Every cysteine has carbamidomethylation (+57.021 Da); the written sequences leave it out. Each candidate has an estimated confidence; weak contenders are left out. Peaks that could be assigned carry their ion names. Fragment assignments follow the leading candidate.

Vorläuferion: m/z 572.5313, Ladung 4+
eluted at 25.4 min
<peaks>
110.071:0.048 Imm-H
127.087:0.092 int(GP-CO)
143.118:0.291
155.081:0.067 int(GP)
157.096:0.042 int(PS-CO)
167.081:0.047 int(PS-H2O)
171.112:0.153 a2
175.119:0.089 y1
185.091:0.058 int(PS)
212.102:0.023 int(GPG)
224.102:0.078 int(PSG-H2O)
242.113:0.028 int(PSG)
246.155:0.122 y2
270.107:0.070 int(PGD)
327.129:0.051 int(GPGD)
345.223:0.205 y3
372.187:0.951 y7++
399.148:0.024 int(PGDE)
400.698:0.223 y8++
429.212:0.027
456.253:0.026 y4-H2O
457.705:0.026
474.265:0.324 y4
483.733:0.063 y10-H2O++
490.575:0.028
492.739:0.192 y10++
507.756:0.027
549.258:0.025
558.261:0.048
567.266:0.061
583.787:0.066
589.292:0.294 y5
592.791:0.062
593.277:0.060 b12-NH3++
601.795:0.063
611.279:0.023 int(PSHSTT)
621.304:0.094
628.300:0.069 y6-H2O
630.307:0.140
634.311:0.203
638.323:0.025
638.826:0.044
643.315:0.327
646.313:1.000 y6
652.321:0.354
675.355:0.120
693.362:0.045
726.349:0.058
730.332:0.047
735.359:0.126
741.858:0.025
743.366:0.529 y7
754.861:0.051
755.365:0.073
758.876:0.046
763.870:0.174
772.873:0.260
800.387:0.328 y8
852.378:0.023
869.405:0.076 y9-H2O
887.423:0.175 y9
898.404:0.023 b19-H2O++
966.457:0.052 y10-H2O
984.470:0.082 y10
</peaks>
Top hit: PTGSGRHPSHSTTPSGPGDEVAR, probable
Mass error: +9.8 ppm
Matched intensity: 66%
Bond coverage: 10 of 22
Protein match: Arfaptin-2 (ARFIP2, P53365)
Position in protein: 64-86
Protein's organism: Homo sapiens
Measured neutral mass: 2286.096 Da
Stretches of unproven order: P1-T13

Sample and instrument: Sample origin: Homo sapiens. Fragment ions were generated by HCD.